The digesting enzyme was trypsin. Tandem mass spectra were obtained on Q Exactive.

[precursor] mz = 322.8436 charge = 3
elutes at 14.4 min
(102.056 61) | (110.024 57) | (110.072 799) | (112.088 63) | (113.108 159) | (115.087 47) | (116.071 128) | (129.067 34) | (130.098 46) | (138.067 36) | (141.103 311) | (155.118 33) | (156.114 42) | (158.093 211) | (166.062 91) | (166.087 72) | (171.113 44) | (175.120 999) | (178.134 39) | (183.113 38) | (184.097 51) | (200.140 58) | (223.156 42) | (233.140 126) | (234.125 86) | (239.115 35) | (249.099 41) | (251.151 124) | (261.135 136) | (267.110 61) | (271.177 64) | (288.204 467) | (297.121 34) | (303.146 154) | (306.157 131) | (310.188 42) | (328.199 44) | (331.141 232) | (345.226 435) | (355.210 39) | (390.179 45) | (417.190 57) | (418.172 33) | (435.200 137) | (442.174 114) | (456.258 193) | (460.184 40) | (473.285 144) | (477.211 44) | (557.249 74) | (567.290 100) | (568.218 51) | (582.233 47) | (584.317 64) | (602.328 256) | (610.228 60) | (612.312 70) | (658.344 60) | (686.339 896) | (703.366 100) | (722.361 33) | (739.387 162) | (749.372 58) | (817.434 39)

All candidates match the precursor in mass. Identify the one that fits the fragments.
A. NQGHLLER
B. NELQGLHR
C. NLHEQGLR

Select C (NLHEQGLR).

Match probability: 99%
Fragment ions: 102.06 (imm. E), 110.07 (imm. H), 112.09 (imm. R-NH3), 158.09 (y1-NH3), 171.11 (internal GL), 175.12 (y1), 200.14 (a2), 223.16 (internal LH-CO), 239.12 (internal HE-CO), 249.10 (internal HE-H2O), 251.15 (internal LH), 267.11 (internal HE), 271.18 (y2-NH3), 288.20 (y2), 328.20 (y3-NH3), 345.23 (y3), 456.26 (y4-NH3), 473.29 (y4), 477.21 (b4-NH3), 584.32 (y5-H2O), 602.33 (y5), 722.36 (y6-NH3), 739.39 (y6)